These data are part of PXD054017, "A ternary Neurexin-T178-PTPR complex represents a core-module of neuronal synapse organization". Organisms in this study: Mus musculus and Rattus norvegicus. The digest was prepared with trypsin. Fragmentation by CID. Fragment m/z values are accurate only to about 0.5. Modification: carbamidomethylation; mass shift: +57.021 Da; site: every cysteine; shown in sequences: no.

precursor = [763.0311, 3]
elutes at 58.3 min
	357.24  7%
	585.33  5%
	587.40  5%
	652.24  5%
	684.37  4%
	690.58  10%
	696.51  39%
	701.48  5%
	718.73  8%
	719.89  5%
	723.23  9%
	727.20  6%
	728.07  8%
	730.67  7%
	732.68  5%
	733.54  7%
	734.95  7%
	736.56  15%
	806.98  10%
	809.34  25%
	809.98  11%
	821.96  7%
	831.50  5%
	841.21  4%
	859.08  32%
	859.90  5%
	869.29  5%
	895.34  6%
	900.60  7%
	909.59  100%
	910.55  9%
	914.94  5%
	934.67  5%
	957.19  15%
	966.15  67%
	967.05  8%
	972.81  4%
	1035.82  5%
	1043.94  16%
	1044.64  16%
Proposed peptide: SLK(fo)LTVDDDVAEGTMVGDHTR
Match probability: 0.75
Alternative assignments: (fo)-SLKLTVDDDVAEGTMVGDHTR (prob. 0.10); S(fo)LKLTVDDDVAEGTMVGDHTR (prob. 0.05)
Same sequence; the site is what is uncertain.
What each peak is under the best match: 357.24 = b(3), 585.33 = y(5), 587.40 = y(11)++, 684.37 = y(6), 690.58 = y(19)-H2O+++, 696.51 = y(19)+++, 809.34 = y(15)++, 859.08 = y(16)++, 909.59 = y(17)++, 957.19 = y(18)-H2O++, 966.15 = y(18)++, 1043.94 = y(19)++